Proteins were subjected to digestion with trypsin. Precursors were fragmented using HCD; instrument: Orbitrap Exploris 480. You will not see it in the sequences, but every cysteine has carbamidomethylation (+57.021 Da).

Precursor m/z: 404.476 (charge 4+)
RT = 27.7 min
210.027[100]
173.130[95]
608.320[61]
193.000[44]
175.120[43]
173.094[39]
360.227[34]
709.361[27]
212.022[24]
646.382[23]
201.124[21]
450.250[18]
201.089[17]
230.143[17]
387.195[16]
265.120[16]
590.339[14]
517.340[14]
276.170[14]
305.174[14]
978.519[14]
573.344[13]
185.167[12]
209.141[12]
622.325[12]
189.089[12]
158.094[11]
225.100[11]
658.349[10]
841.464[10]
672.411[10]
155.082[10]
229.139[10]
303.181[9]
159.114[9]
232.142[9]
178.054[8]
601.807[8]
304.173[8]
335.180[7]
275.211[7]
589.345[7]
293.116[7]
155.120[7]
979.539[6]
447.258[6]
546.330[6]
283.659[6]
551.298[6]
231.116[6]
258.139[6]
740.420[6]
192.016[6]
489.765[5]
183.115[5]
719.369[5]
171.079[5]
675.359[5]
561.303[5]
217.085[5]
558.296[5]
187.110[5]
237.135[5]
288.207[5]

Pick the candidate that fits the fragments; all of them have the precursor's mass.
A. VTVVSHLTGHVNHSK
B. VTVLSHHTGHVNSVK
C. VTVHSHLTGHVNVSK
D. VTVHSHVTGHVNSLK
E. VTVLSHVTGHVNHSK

B, that is, VTVLSHHTGHVNSVK. Matched b and y ions per candidate: 2 for A, 9 for B, 5 for C, 2 for D and 6 for E.

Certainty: very high, 98%
Marked peaks: 173.130: a2+, 183.115: b2-H2O+, 201.124: b2+, 447.258: y4+, 489.765: y9++, 546.330: y5+, 558.296: y10++, 601.807: y11++, 658.349: y12++, 740.420: y7+, 841.464: y8+, 978.519: y9+